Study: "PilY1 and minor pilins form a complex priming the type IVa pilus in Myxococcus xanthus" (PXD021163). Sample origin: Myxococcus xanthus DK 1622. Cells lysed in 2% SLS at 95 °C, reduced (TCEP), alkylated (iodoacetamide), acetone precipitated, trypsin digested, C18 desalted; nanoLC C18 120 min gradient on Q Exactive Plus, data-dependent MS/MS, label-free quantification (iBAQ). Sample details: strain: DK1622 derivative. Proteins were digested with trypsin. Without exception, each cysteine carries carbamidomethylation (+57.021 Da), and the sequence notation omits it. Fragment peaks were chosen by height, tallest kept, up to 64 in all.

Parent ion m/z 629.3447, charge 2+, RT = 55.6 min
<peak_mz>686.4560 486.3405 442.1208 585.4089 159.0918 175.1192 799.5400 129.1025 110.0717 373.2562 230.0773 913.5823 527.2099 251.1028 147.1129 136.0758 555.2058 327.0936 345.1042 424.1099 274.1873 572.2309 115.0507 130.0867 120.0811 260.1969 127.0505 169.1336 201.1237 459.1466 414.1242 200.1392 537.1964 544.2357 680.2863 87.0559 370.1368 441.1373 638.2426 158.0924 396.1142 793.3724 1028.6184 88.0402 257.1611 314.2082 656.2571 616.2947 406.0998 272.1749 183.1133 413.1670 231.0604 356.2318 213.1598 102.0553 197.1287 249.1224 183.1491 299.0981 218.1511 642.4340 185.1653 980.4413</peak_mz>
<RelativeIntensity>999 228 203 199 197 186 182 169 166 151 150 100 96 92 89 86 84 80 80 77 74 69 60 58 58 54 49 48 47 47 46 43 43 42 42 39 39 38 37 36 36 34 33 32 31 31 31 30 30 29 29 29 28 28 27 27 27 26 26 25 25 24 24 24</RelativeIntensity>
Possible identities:
1) GGDDNITVIVVR: 99%
Elemental formula: C53H92N16O19; Calculated mass: 1256.6725 Da; Backbone bonds with an ion: 10 of 11; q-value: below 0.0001; Organism: Myxococcus xanthus; Precursor neutral mass: 1256.675 Da; Residues whose order the peaks leave open: none
Fragment assignments: a2 = 87.0559 | D immonium = 88.0402 | b2 = 115.0507 | y1-NH3 = 158.0924 | y1 = 175.1192 | internal TV-H2O = 183.1133 | internal VI-CO = 185.1653 | internal TV = 201.1237 | internal VI = 213.1598 | b3 = 230.0773 | internal DD = 231.0604 | y2-NH3 = 257.1611 | y2 = 274.1873 | internal ITV = 314.2082 | b4-H2O = 327.0936 | b4 = 345.1042 | y3-NH3 = 356.2318 | y3 = 373.2562 | b5-H2O = 441.1373 | b5-NH3 = 442.1208 | b5 = 459.1466 | y4 = 486.3405 | a6 = 544.2357 | b6-NH3 = 555.2058 | b6 = 572.2309 | y5 = 585.4089 | b7-NH3 = 656.2571 | y6 = 686.4560 | y7 = 799.5400 | y8 = 913.5823 | y9 = 1028.6184